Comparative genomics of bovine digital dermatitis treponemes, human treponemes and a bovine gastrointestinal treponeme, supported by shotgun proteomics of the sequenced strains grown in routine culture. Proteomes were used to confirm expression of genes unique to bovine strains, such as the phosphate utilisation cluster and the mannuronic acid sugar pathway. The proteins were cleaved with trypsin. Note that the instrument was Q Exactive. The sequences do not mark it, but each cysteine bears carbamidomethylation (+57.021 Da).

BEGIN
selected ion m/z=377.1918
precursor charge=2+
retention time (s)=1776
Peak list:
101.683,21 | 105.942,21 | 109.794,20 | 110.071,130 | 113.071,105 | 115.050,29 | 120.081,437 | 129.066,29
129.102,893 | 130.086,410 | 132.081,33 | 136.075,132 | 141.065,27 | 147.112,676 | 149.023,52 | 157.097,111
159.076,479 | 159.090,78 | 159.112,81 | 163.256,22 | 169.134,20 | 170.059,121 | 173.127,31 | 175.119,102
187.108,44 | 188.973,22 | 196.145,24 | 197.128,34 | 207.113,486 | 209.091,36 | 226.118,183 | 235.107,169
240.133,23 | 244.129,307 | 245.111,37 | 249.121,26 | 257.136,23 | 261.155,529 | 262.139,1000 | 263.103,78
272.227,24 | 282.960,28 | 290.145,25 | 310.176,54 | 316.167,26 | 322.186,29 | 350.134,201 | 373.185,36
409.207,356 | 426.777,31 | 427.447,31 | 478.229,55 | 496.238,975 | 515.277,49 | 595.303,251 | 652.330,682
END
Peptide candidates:
* TGVSFDK (near certain, 99%)
Molecular formula: C33H52N8O12 | Calculated mass: 752.3705 Da | Precursor error: -1.9 ppm | Bonds covered: 6 of 6 | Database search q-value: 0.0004 | Residues whose order the peaks leave open: none
Fragment annotation: 147.112 (y1), 262.139 (y2), 409.207 (y3), 496.238 (y4), 595.303 (y5), 652.330 (y6), 159.076 (b2), 129.102 (y1-H2O), 130.086 (y1-NH3), 244.129 (y2-H2O), 245.111 (y2-NH3), 478.229 (y4-H2O), 141.065 (b2-H2O), 240.133 (b3-H2O), 157.097 (GV internal), 159.112 (VS-CO internal), 187.108 (VS internal), 207.113 (SF-CO internal), 235.107 (SF internal), 263.103 (FD internal), 350.134 (SFD internal), 120.081 (F immonium)